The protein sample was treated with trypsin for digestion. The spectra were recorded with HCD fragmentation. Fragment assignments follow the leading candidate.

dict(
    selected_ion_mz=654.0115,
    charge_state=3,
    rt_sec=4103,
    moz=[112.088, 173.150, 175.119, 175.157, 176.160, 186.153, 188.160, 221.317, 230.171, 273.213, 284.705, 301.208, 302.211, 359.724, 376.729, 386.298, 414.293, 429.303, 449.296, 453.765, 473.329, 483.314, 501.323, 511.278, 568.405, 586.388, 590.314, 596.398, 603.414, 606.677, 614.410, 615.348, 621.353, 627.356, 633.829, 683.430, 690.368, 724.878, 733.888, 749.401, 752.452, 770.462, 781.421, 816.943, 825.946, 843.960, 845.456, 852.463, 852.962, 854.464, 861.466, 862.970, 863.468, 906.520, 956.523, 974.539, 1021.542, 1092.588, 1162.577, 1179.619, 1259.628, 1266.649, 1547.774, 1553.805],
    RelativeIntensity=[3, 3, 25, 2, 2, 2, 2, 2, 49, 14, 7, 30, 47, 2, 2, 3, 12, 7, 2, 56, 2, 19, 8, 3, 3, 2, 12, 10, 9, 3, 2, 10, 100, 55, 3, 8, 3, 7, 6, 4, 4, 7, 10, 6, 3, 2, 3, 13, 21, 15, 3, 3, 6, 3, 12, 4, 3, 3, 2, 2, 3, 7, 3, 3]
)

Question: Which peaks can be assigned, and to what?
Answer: imm R-NH3 (112.088), y1 (175.119), whole tag (230.171), a1 (273.213), b1 (301.208), y3++ (302.211), y4++ (359.724), a2 (386.298), b2 (414.293), int(AK(tmt)) (429.303), y6++ (453.765), b3-H3PO4 (483.314), y7++ (511.278), y3-NH3 (586.388), y9++ (590.314), b4-H3PO4 (596.398), y3 (603.414), precursor-H3PO4+++ (621.353), y10++ (633.829), b5-H3PO4 (683.430), y11++ (690.368), y12-H3PO4++ (724.878), b6-H3PO4 (770.462), y6 (906.520), b8-H3PO4 (956.523), y7 (1021.542), y8 (1092.588), y9 (1179.619), b11-H3PO4 (1259.628), y10 (1266.649)

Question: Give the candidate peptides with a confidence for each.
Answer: (tmt)-ALS(ph)LSSADSTDAK(tmt)R
Probability correct: 95%
Alternatives: (tmt)-ALSLS(ph)SADSTDAK(tmt)R (prob. 5%)

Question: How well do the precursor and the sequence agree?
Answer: The calculated m/z is 654.0099, so the error is +2.4 ppm.

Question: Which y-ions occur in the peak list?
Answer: y1, y3, y4, y6, y7, y8, y9, y10 and y11.

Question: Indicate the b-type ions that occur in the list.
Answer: b1 and b2.

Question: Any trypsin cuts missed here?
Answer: Cleavage was missed after K13, for a total of 1.